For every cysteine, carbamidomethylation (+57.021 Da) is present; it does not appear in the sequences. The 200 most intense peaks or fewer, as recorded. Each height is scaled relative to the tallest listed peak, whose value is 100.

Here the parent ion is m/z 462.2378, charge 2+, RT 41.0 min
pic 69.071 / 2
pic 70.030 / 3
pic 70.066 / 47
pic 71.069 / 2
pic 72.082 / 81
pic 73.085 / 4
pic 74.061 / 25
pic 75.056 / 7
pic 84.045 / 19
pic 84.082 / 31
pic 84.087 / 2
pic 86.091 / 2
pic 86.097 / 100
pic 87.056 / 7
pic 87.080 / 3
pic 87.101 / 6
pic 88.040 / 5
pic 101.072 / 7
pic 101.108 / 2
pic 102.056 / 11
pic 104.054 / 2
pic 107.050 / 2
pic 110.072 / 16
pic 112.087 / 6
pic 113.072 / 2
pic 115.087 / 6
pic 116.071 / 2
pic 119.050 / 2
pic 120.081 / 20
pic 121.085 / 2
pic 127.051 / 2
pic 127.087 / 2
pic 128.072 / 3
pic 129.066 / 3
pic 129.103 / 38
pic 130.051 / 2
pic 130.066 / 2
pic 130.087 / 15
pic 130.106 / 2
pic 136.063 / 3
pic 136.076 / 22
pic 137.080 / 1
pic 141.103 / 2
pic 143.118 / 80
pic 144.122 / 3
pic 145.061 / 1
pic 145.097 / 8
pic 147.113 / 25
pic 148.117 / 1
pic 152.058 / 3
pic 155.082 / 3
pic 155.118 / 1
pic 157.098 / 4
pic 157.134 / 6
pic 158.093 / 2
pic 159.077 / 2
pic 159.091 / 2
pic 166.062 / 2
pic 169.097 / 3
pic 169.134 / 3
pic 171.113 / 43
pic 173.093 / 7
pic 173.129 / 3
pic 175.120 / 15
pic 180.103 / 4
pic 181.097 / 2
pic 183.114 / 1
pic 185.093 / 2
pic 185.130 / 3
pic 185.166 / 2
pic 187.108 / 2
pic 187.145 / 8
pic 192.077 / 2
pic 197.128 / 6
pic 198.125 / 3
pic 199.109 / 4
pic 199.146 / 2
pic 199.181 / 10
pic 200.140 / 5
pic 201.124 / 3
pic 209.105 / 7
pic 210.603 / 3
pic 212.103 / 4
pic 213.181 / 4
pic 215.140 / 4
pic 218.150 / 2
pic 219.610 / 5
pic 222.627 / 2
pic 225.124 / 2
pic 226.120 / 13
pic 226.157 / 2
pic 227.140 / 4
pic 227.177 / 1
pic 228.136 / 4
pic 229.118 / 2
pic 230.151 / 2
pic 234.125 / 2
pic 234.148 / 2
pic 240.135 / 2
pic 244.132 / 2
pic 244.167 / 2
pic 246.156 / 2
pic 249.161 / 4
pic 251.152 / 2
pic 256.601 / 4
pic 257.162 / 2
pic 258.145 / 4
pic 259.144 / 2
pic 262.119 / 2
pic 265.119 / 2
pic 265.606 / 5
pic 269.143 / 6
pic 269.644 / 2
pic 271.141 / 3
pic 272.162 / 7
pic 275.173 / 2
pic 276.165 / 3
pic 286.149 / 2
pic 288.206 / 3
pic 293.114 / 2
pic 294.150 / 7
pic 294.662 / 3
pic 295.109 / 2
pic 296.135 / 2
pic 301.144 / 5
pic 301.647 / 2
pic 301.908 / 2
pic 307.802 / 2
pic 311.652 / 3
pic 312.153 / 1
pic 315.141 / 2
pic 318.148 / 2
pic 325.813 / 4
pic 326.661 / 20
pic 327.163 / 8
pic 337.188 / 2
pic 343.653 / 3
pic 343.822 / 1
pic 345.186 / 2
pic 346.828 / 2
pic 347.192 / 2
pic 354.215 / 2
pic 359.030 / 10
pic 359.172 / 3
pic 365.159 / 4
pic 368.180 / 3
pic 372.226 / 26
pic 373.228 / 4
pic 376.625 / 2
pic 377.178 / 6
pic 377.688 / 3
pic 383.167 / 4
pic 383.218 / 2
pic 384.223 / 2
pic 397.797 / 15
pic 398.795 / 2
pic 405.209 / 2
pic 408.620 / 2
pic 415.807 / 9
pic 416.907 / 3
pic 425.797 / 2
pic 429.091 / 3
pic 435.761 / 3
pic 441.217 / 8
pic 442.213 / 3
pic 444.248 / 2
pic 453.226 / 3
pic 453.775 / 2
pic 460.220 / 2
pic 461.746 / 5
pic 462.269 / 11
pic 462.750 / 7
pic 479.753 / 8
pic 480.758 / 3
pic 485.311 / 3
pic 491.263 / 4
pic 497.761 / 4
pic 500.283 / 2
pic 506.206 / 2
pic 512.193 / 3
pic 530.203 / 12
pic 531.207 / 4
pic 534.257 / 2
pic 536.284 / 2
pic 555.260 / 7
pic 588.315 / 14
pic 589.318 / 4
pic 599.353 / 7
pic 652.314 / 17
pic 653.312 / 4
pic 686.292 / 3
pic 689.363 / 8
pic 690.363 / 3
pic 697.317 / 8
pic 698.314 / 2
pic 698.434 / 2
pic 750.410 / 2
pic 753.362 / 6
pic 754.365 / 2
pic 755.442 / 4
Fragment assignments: 70.066 [immonium P] | 71.069 [immonium P isotope] | 74.061 [immonium T] | 84.082 [immonium K-NH3] | 86.097 [immonium L/I] | 87.056 [immonium N] | 87.101 [immonium L/I isotope] | 101.108 [immonium K] | 104.054 [immonium M] | 120.081 [immonium F] | 121.085 [immonium F isotope] | 129.103 [y1-H2O] | 130.087 [y1-NH3] | 143.118 [a2] | 144.122 [a2 isotope] | 147.113 [y1] | 148.117 [y1 isotope] | 171.113 [b2] | 230.151 [y2-CH4SO] | 244.167 [a3] | 272.162 [b3] | 294.150 [y2] | 294.662 [y5-CH4SO²⁺] | 318.148 [y5-NH3²⁺] | 326.661 [y5²⁺] | 327.163 [y5²⁺ isotope] | 359.172 [int PNF] | 368.180 [y6-H2O²⁺] | 441.217 [y3] | 460.220 [int TPNF] | 491.263 [y4-CH4SO] | 506.206 [int PNFM(+15.99)] | 555.260 [y4] | 588.315 [y5-CH4SO] | 589.318 [y5-CH4SO isotope] | 652.314 [y5] | 653.312 [y5 isotope] | 689.363 [y6-CH4SO] | 690.363 [y6-CH4SO isotope] | 753.362 [y6] | 754.365 [y6 isotope]
Peptide: GITPNFM(+15.99)K (prob. 99%)
Modifications: oxidation on M7
Molecular formula: C41H66N10O12S
Bond coverage: 6 of 7
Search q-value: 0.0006
Protein: Mitochondrial adenyl nucleotide antiporter SLC25A24 (SLC25A24, Q6NUK1)
Protein's organism: Homo sapiens
Neutral mass: 922.461 Da
Likely also present: AHSSM(+15.99)VGVNLPQK/3 at m/z 461.91, with 209.105 [b2] | 275.173 [y2] | 296.135 [b3] | 372.226 [y3] | 383.167 [b4] | 485.311 [y4] | 530.203 [b5] | 599.353 [y5] | 686.292 [b7] | 755.442 [y7]

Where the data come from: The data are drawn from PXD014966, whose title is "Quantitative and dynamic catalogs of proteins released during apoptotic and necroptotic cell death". Species: Homo sapiens. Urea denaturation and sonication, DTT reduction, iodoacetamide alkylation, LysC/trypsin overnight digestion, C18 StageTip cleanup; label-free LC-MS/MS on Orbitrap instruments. The sample: time: 3 h; method: label-free. Proteins were proteolysed with trypsin. Fragmentation by HCD.